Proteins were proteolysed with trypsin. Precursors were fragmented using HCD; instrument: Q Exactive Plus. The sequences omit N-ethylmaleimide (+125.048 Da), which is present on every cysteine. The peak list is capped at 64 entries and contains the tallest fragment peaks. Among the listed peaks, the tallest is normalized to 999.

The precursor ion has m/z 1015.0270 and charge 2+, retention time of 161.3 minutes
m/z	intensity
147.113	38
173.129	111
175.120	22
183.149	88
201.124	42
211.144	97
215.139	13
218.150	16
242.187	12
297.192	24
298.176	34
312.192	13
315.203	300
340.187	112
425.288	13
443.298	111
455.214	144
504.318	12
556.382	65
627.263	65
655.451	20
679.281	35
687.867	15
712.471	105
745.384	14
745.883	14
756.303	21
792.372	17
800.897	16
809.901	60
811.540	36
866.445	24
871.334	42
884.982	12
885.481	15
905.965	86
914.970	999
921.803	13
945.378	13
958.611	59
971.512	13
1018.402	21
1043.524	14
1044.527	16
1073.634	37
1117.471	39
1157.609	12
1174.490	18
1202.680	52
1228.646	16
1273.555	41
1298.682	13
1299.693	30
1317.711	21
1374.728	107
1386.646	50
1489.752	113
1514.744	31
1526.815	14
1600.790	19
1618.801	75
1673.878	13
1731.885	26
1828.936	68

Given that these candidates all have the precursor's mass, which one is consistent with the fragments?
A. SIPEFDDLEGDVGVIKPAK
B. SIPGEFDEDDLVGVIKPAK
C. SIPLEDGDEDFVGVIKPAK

C - SIPLEDGDEDFVGVIKPAK. b and y ion matches: 15 for A, 15 for B and 25 for C.

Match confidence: high, 99%
Identified fragments:
m/z 147.11: y1
m/z 173.13: a2
m/z 183.15: internal-IP-CO
m/z 201.12: b2
m/z 211.14: internal-IP
m/z 218.15: y2
m/z 242.19: internal-IK
m/z 297.19: y3-H2O
m/z 298.18: b3
m/z 315.20: y3
m/z 340.19: internal-PLE
m/z 425.29: y4-H2O
m/z 443.30: y4
m/z 455.21: internal-PLED
m/z 556.38: y5
m/z 627.26: internal-PLEDGD
m/z 655.45: y6
m/z 687.87: y13++
m/z 712.47: y7
m/z 745.38: y14++
m/z 745.88: y14++ isotope
m/z 800.90: y15-H2O++
m/z 809.90: y15++
m/z 811.54: y8
m/z 866.45: y16++
m/z 905.97: y17-H2O++
m/z 914.97: y17++
m/z 958.61: y9
m/z 971.51: y18++
m/z 1073.63: y10
m/z 1202.68: y11
m/z 1299.69: y12-H2O
m/z 1317.71: y12
m/z 1374.73: y13
m/z 1489.75: y14
m/z 1600.79: y15-H2O
m/z 1618.80: y15
m/z 1731.89: y16
m/z 1828.94: y17